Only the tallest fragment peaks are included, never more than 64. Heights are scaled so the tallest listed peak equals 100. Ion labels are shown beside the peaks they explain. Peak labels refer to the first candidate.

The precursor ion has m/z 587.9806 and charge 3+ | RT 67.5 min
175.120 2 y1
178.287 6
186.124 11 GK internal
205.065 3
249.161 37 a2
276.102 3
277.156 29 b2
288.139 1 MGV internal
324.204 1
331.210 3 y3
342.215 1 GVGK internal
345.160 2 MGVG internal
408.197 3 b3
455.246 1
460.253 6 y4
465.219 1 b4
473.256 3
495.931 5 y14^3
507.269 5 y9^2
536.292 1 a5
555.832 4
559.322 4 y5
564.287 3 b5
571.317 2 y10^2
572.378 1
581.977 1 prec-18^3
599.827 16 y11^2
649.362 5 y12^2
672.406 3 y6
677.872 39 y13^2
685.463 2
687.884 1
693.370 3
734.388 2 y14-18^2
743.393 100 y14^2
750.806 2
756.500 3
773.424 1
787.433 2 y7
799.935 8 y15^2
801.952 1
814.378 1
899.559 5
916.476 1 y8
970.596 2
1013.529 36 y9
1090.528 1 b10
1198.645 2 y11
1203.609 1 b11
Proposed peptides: {"YLMGVGKPEDLVEGVR": 0.99}
Elemental formula: C78H128N20O24S
Calculated mass: 1760.9131 Da
Precursor mass error: +3.9 ppm
Intensity explained: 88%
Bonds covered: 14 of 15
Protein match: Queuine tRNA-ribosyltransferase (tgt, P0A849)
Protein's organism: Escherichia coli

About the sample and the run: Sampled organism(s): Escherichia coli. Experimental condition: fraction: peptide SEC fraction 10. enzyme=trypsin. Spectra from Orbitrap Fusion Lumos, fragmentation method HCD.